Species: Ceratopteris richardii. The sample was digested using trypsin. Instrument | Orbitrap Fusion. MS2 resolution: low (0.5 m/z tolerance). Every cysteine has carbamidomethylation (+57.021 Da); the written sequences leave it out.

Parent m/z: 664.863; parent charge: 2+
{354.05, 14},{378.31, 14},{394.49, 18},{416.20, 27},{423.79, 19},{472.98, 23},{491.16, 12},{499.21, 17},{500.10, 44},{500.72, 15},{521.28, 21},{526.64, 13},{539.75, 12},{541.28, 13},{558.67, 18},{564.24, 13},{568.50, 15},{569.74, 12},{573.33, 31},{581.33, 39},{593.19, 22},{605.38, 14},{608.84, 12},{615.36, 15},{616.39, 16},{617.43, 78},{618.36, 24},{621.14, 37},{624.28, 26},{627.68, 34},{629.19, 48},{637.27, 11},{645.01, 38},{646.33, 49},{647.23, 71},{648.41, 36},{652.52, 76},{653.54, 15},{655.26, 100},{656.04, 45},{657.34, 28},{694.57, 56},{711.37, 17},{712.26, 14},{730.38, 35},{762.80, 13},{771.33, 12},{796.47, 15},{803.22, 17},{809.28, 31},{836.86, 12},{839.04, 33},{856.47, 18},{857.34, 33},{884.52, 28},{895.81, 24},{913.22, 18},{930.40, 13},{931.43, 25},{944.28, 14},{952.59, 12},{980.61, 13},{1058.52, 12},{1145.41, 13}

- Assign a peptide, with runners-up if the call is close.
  {"VDLATVIGSGPSGR": "98%"}

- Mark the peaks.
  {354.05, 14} ?,{378.31, 14} ?,{394.49, 18} ?,{416.20, 27} y4,{423.79, 19} ?,{472.98, 23} ?,{491.16, 12} ?,{499.21, 17} ?,{500.10, 44} b5,{500.72, 15} ?,{521.28, 21} ?,{526.64, 13} ?,{539.75, 12} ?,{541.28, 13} ?,{558.67, 18} ?,{564.24, 13} ?,{568.50, 15} ?,{569.74, 12} ?,{573.33, 31} ?,{581.33, 39} b6-H2O,{593.19, 22} ?,{605.38, 14} ?,{608.84, 12} ?,{615.36, 15} y13^2+,{616.39, 16} ?,{617.43, 78} y7,{618.36, 24} y7 iso1,{621.14, 37} ?,{624.28, 26} ?,{627.68, 34} ?,{629.19, 48} ?,{637.27, 11} ?,{645.01, 38} ?,{646.33, 49} ?,{647.23, 71} ?,{648.41, 36} ?,{652.52, 76} ?,{653.54, 15} ?,{655.26, 100} ?,{656.04, 45} ?,{657.34, 28} ?,{694.57, 56} ?,{711.37, 17} ?,{712.26, 14} ?,{730.38, 35} y8,{762.80, 13} ?,{771.33, 12} ?,{796.47, 15} ?,{803.22, 17} ?,{809.28, 31} ?,{836.86, 12} ?,{839.04, 33} ?,{856.47, 18} b9,{857.34, 33} ?,{884.52, 28} ?,{895.81, 24} ?,{913.22, 18} ?,{930.40, 13} y10,{931.43, 25} ?,{944.28, 14} ?,{952.59, 12} ?,{980.61, 13} ?,{1058.52, 12} ?,{1145.41, 13} ?

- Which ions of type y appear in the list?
  y4, y7, y8, y10 and y13.